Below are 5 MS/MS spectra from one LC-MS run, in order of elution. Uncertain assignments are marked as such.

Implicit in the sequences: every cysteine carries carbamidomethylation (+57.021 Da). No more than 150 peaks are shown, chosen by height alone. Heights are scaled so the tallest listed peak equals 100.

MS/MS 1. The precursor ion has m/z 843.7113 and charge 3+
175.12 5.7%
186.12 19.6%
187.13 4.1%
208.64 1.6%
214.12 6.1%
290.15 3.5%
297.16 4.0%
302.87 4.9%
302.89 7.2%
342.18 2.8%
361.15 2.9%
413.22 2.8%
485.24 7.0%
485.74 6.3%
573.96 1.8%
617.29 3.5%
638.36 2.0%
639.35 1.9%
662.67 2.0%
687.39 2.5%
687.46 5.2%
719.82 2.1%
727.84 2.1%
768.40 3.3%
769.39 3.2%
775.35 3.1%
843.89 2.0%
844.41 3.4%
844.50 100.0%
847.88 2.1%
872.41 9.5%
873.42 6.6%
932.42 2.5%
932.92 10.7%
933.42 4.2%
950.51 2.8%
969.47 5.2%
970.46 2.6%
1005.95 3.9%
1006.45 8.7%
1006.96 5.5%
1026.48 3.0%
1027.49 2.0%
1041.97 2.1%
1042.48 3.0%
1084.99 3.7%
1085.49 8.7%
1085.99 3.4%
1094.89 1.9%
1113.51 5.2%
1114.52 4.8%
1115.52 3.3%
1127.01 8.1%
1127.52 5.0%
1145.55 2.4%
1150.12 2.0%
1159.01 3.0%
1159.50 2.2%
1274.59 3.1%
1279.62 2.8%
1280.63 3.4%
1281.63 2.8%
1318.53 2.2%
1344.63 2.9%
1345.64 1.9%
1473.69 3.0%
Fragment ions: 175.12 [y1], 186.12 [a2], 187.13 [a2 M+1], 214.12 [b2], 290.15 [y2], 297.16 [b3-CH4SO], 361.15 [b3], 485.24 [y9(2+)], 485.74 [y9(2+) M+1], 617.29 [y5], 719.82 [y14-NH3(2+)], 775.35 [y7], 872.41 [y8], 873.42 [y8 M+1], 932.42 [y18(2+)], 969.47 [y9], 970.46 [y9 M+1], 1005.95 [y19(2+)], 1006.45 [y19(2+) M+1], 1006.96 [y19(2+) M+2], 1026.48 [y10], 1027.49 [y10 M+1], 1084.99 [y21(2+)], 1085.49 [y21(2+) M+1], 1085.99 [y21(2+) M+2], 1113.51 [y11], 1114.52 [y11 M+1], 1115.52 [y11 M+2]
Leading candidate: NVM(+15.99)SAFGLTDDQVSGPPSAPTEDR + a sodium ion in place of a proton (+21.982 Da) (site open), probability 0.90
Source protein: TFG protein (Tfg, Q9Z1A1)

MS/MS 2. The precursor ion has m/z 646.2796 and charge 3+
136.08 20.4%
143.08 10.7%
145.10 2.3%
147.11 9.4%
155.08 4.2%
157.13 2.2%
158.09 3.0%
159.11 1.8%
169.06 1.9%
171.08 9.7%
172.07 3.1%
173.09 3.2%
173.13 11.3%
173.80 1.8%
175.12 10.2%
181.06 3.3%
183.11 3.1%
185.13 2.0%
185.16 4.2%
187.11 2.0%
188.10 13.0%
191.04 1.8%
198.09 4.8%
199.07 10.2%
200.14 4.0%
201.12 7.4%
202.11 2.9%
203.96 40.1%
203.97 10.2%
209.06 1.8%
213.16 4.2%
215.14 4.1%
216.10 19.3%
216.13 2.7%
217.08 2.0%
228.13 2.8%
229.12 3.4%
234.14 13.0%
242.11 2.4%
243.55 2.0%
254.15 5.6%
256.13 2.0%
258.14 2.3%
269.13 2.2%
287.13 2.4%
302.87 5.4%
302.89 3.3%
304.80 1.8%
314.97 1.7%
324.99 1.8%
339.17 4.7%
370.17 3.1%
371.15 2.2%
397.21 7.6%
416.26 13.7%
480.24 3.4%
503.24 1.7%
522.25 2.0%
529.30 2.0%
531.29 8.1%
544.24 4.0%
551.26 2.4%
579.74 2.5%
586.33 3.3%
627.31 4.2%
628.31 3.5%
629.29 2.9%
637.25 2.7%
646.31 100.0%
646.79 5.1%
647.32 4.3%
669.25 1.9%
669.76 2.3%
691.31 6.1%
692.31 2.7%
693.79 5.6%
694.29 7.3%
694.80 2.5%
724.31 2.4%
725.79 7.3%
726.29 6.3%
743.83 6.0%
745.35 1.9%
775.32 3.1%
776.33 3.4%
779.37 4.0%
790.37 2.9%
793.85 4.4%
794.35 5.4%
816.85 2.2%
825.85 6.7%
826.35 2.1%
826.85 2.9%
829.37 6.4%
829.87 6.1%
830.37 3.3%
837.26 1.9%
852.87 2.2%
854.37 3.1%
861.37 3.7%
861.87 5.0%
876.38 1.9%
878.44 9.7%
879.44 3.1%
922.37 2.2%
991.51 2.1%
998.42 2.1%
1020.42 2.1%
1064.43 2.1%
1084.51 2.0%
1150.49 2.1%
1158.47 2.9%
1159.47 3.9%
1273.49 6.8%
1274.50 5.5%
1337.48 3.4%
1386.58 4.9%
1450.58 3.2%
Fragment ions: 136.08 [Imm-Y], 147.11 [y1], 188.10 [a2], 198.09 [b2-H2O], 199.07 [b2-NH3], 216.10 [b2], 216.13 [y2-H2O], 234.14 [y2], 269.13 [b3-H2O], 287.13 [b3], 370.17 [b4-H2O], 371.15 [b4-NH3], 397.21 [y3], 480.24 [y4-CH4SO], 544.24 [y4], 627.31 [y5-CH4SO], 637.25 [y11-CH4SO(2+)], 669.25 [y11(2+)], 691.31 [y5], 692.31 [y5 M+1], 693.79 [y12-CH4SO(2+)], 694.29 [y12-CH4SO(2+) M+1], 694.80 [y12-CH4SO(2+) M+2], 725.79 [y12(2+)], 726.29 [y12(2+) M+1], 775.32 [y13(2+)], 790.37 [y6-CH4SO], 793.85 [y14-CH4SO(2+)], 794.35 [y14-CH4SO(2+) M+1], 816.85 [y14-H2O(2+)], 825.85 [y14(2+)], 826.35 [y14(2+) M+1], 826.85 [y14(2+) M+2], 829.37 [y15-CH4SO(2+)], 829.87 [y15-CH4SO(2+) M+1], 830.37 [y15-CH4SO(2+) M+2], 854.37 [y6], 861.37 [y15(2+)], 861.87 [y15(2+) M+1], 922.37 [b9-NH3], 998.42 [y8], 1273.49 [y11-CH4SO], 1274.50 [y11-CH4SO M+1], 1337.48 [y11], 1386.58 [y12-CH4SO], 1450.58 [y12]
Leading candidate: NTATVLDSDGSYFM(+15.99)YSK and a sodium ion in place of a proton (+21.982 Da), position not fixed by the fragments, probability 0.90

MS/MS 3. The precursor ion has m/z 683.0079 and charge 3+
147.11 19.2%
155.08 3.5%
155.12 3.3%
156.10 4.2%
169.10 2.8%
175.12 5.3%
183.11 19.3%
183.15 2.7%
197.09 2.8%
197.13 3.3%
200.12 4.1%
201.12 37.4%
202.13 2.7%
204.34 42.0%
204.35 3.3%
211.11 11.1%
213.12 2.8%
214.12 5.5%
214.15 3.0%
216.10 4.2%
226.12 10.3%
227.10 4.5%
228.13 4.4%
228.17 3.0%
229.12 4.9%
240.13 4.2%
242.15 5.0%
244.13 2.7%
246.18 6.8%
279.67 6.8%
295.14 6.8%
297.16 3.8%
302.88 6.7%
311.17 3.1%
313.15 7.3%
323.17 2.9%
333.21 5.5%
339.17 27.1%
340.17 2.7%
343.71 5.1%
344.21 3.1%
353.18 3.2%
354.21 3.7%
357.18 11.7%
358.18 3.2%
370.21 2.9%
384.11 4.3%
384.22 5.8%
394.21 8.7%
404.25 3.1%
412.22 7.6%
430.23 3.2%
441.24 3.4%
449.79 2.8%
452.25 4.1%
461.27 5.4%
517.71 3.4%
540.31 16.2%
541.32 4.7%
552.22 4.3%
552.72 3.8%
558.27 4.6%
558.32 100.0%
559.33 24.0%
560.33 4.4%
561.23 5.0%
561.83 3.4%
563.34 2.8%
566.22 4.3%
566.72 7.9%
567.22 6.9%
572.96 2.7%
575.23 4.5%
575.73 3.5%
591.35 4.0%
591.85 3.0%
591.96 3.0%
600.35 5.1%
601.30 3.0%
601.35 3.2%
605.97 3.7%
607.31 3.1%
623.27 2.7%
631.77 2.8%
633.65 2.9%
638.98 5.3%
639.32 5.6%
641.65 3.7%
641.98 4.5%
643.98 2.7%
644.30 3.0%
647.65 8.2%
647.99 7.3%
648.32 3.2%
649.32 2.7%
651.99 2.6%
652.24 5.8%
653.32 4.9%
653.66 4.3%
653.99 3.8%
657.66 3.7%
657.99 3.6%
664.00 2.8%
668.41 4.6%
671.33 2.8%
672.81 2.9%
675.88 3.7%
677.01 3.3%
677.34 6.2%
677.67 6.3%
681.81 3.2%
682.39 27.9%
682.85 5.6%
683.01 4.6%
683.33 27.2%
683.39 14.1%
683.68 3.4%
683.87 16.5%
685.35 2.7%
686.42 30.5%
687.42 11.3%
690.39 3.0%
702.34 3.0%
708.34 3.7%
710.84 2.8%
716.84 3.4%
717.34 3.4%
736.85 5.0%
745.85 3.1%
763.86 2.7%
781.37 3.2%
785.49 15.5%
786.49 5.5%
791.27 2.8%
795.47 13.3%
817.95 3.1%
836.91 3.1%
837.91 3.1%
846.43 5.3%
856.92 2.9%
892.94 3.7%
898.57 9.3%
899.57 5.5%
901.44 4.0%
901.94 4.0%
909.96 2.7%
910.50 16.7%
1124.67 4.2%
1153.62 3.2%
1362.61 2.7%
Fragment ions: nothing assigned
Leading candidate: unassigned

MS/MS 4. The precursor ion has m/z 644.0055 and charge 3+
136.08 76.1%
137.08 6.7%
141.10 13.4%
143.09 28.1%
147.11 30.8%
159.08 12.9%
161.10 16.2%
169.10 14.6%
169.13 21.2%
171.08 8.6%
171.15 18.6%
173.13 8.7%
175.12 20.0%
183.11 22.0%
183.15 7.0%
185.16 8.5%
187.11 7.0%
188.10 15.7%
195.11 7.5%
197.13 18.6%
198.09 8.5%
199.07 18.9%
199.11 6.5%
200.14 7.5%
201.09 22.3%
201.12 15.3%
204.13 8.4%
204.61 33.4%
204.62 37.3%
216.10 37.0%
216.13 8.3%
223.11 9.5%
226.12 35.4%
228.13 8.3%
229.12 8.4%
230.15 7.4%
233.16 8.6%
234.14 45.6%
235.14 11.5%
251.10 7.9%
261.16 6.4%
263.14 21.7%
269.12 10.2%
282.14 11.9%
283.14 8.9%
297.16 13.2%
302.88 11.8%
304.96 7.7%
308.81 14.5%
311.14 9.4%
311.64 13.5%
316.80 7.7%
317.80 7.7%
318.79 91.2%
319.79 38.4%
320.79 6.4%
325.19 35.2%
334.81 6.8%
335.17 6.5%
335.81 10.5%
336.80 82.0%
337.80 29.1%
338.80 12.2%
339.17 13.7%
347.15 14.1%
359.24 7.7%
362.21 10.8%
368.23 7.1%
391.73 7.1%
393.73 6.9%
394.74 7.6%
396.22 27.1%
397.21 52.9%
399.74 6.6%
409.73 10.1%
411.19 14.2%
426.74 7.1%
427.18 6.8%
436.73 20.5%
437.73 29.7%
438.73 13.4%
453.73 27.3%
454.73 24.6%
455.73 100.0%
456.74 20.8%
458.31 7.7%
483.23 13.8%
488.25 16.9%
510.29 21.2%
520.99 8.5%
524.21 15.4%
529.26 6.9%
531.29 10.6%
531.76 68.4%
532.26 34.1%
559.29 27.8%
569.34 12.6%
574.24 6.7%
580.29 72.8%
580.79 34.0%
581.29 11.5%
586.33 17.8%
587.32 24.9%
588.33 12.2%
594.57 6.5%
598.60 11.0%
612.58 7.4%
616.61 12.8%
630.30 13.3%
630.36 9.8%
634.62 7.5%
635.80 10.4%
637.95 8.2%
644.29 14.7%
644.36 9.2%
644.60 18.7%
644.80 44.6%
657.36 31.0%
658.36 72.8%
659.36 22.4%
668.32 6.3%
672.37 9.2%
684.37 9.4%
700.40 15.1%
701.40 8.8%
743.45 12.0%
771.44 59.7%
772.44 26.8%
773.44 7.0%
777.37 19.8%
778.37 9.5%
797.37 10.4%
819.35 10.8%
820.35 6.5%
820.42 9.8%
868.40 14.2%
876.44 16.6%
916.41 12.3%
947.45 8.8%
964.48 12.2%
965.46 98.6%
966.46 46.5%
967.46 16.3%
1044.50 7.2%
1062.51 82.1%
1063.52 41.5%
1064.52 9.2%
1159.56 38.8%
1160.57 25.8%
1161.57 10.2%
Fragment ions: 136.08 [Imm-Y], 137.08 [Imm-Y M+1], 141.10 [a2], 147.11 [y1], 169.10 [b2], 297.16 [b3], 325.19 [int. PQV], 362.21 [int. VYV], 368.23 [a4], 396.22 [b4], 427.18 [int. PAEE], 483.23 [y8(2+)], 488.25 [int. PQVY], 531.29 [a5], 531.76 [y9(2+)], 532.26 [y9(2+) M+1], 559.29 [b5], 580.29 [y10(2+)], 580.79 [y10(2+) M+1], 581.29 [y10(2+) M+2], 630.36 [a6], 658.36 [b6], 659.36 [b6 M+1], 668.32 [y5], 700.40 [int. PQVYVL], 701.40 [int. PQVYVL M+1], 743.45 [a7], 771.44 [b7], 772.44 [b7 M+1], 797.37 [y6], 868.40 [y7], 947.45 [y8-H2O], 965.46 [y8], 966.46 [y8 M+1], 967.46 [y8 M+2], 1044.50 [y9-H2O], 1062.51 [y9], 1063.52 [y9 M+1], 1064.52 [y9 M+2], 1159.56 [y10], 1160.57 [y10 M+1], 1161.57 [y10 M+2]
Leading candidate: APQVYVLPPPAEEM(+31.99)TKK, probability 0.80

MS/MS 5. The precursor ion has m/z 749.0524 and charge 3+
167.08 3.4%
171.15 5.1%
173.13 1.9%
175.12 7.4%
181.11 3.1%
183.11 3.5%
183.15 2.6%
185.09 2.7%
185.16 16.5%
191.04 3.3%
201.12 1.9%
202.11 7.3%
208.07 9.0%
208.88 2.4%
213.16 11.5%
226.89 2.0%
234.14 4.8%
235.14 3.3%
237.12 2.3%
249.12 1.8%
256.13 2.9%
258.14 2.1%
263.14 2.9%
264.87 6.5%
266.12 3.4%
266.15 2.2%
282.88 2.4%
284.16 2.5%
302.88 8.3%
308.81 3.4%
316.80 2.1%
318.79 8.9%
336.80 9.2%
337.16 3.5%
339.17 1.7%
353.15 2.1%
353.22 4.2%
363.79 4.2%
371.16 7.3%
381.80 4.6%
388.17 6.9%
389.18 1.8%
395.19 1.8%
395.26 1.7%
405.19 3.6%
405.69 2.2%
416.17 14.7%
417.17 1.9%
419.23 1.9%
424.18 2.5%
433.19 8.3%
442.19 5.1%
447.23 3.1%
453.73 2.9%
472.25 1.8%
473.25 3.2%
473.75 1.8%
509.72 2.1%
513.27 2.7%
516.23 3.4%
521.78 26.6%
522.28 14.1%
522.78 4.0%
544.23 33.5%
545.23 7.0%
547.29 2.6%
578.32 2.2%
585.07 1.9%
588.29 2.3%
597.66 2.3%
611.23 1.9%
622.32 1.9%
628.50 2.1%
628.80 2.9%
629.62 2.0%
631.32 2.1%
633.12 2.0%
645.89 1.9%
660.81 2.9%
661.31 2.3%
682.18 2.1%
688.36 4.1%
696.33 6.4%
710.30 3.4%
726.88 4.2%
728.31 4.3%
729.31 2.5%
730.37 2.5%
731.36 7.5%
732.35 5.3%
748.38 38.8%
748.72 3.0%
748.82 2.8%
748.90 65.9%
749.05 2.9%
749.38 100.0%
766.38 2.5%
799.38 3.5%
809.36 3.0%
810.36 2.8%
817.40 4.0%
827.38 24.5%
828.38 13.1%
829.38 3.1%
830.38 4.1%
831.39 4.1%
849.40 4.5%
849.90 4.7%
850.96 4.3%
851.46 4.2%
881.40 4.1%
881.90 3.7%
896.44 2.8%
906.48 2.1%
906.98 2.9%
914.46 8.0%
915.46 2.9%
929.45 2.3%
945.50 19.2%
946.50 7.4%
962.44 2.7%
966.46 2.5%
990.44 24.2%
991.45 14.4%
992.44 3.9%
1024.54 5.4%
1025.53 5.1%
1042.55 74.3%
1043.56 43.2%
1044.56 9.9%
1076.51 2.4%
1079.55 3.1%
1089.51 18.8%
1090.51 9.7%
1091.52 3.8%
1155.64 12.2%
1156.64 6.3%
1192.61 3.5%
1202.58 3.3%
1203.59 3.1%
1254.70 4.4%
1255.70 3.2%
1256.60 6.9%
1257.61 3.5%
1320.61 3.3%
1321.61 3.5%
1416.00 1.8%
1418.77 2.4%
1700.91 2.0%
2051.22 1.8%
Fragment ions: nothing assigned
Leading candidate: no peptide assigned

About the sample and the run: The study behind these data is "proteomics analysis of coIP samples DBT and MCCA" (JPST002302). Sample source (organism): Mus musculus. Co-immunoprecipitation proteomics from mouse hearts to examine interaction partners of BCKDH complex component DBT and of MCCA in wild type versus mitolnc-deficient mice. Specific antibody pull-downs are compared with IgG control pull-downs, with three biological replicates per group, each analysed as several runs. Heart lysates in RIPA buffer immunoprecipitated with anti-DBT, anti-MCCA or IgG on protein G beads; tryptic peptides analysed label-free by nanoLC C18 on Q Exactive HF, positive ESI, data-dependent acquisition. The sample: treatment: IgG control pull-down. For digestion, trypsin was used. Tandem mass spectra were obtained by HCD.